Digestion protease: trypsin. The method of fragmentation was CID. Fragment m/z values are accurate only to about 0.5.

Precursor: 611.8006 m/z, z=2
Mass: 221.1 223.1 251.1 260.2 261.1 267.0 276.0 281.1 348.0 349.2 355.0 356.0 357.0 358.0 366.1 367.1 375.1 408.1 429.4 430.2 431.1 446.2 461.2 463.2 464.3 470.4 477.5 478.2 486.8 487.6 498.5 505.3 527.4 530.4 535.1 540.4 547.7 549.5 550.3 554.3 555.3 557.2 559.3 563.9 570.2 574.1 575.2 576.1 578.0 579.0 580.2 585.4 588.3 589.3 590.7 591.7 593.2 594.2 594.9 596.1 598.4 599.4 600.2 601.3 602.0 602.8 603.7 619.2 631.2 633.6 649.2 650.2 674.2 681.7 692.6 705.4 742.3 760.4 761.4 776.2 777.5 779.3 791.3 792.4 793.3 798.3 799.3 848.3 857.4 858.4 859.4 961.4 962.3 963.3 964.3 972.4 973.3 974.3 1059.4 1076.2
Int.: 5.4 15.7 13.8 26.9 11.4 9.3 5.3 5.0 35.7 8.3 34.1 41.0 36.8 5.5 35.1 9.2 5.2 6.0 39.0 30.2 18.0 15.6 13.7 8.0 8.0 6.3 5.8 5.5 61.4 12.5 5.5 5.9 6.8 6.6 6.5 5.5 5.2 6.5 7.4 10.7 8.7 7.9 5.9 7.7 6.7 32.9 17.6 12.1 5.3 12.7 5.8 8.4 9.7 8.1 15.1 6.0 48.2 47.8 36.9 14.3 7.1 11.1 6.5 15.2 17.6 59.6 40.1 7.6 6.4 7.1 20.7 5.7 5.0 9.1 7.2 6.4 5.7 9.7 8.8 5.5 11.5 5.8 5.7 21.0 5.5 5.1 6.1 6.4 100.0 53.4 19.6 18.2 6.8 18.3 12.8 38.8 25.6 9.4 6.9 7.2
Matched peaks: 857.4 (y8), 486.8 (y9²⁺), 602.8 (precursor-H2O²⁺), 858.4 (y8 isotope), 429.4 (y8²⁺), 972.4 (y9), 348.0 (b3-H2O), 366.1 (b3), 574.1 (y5), 260.2 (y2), 973.3 (y9 isotope), 649.2 (b6), 963.3 (b9), 223.1 (a2), 446.2 (y4), 251.1 (b2), 964.3 (b9 isotope), 760.4 (y7), 367.1 (b3 isotope), 463.2 (b4), 848.3 (b8), 631.2 (b6-H2O), 742.3 (y7-H2O), 650.2 (b6 isotope), 375.1 (y3)
Sequence: YSDPSVQADIK
Estimated probability: 99%
Formula: C53H83N13O20
Calculated mass: 1221.5877 Da
Share of listed intensity explained: 42%
Backbone bonds with an ion: 7 of 10
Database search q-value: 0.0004
Neutral mass: 1221.587 Da
Stretches of unproven order: Y1-S2, S5-V6, I10-K11